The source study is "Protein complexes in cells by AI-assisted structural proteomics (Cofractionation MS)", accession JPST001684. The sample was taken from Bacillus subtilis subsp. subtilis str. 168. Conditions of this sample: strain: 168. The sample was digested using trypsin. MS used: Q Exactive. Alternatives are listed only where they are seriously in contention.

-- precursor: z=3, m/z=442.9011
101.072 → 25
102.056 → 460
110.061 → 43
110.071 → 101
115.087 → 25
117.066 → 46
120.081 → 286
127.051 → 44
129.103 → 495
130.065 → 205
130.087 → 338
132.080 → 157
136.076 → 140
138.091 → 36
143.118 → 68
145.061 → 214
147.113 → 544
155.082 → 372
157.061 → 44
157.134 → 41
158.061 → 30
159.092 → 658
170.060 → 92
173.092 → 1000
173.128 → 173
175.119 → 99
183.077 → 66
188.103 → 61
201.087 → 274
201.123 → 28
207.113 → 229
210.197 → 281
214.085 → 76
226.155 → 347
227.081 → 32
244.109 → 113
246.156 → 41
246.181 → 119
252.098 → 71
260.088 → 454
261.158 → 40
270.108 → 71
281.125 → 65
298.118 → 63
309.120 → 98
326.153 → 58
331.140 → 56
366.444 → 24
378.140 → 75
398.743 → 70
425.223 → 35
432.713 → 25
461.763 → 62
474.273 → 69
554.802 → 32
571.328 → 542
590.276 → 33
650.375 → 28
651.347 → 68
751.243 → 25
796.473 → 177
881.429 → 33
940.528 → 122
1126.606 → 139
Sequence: AEWGSPKPPMVK, 99%
Modifications: none; Elemental formula: C61H95N15O16S; Calculated mass: 1325.6802 Da; Intensity explained: 61%; Bonds covered: 7 of 11; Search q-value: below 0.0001; Source protein: 3'-5' exoribonuclease YhaM (yhaM, O07521); Organism: Bacillus subtilis; Precursor neutral mass: 1325.681 Da; Order taken from the database: A1-E2, G4-S5, P6-K7, P9-M10
Matched peaks: 102.056 -> imm. E | 117.066 -> internal GS-CO | 127.051 -> internal GS-H2O | 129.103 -> y1-H2O | 130.087 -> y1-NH3 | 145.061 -> internal GS | 147.113 -> y1 | 159.092 -> imm. W | 173.092 -> a2 | 183.077 -> b2-H2O | 201.087 -> b2 | 226.155 -> internal PK | 244.109 -> internal WG | 246.181 -> y2 | 326.153 -> internal PPM | 331.140 -> internal WGS | 398.743 -> y7++ | 425.223 -> internal PPMV | 461.763 -> y9-H2O++ | 474.273 -> y4 | 554.802 -> y10-H2O++ | 571.328 -> y5 | 650.375 -> internal PKPPMV | 796.473 -> y7 | 940.528 -> y9 | 1126.606 -> y10